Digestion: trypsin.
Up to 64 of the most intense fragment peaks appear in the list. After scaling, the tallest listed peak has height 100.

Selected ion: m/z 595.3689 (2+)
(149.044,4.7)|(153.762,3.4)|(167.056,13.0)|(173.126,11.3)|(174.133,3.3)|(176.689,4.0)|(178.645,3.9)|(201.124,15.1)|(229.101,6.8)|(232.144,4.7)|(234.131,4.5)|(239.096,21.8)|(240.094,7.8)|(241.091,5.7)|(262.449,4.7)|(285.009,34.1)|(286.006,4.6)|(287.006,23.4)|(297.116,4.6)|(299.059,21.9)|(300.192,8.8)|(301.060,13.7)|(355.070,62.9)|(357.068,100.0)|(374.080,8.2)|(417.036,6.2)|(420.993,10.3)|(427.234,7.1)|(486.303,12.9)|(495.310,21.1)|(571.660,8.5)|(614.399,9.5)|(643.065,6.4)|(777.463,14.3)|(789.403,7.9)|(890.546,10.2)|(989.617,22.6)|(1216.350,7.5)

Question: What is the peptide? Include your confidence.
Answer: TVVLYKPLTR
Reliability: 0.99
Alternative assignments: none found

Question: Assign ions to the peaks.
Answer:
ion	m/z
a2	173.126
b2	201.124
b3	300.192
y4	486.303
y8^2+	495.310
y5	614.399
y6	777.463
y7	890.546
y8	989.617

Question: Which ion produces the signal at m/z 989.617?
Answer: The peak at m/z 989.617 is y8: the last 8 residues (VLYKPLTR), charge 1+.

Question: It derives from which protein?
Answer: SNF1-related protein kinase regulatory subunit beta-1 (KINB1, Q84VQ1), residues 274 to 283; it is shared, with other genes numbering 3.

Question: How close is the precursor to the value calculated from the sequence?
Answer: The theoretical m/z is 595.3688, which gives an error of +0.2 ppm.